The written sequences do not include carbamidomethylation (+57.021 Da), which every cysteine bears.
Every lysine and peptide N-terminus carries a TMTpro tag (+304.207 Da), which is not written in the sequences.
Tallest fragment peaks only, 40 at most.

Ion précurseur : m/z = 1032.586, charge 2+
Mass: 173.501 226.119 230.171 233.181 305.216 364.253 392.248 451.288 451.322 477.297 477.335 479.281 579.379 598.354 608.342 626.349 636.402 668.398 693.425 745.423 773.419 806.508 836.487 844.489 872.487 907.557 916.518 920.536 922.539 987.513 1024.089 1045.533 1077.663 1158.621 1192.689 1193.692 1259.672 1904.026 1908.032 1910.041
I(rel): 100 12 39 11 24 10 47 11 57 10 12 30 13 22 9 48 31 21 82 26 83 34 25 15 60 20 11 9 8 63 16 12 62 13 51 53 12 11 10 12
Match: SSFFVN[Deamidated]GLTLGGQK - almost certain
Modified residues: deamidation on N6 | Intensity explained: 71% | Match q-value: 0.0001 | Protein: Profilin-1 (Pfn1, P62962) | Location: 57-70 | Order not shown by the fragments: G7-L8
Fragment ions:
- 305.216: intact tag
- 364.253: a1
- 392.248: b1
- 451.288: a2
- 451.322: y1
- 479.281: b2
- 579.379: y2
- 598.354: a3
- 608.342: b3-H2O
- 626.349: b3
- 636.402: y3
- 693.425: y4
- 745.423: a4
- 773.419: b4
- 806.508: y5
- 844.489: a5
- 872.487: b5
- 907.557: y6
- 987.513: b6
- 1077.663: y8
- 1192.689: y9
- 1193.692: y9 isotope

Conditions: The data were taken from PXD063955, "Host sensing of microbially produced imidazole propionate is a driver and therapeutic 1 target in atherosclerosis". Species sampled: Mus musculus. Digestion protease: trypsin. Fragmentation: HCD; instrument: Orbitrap Fusion.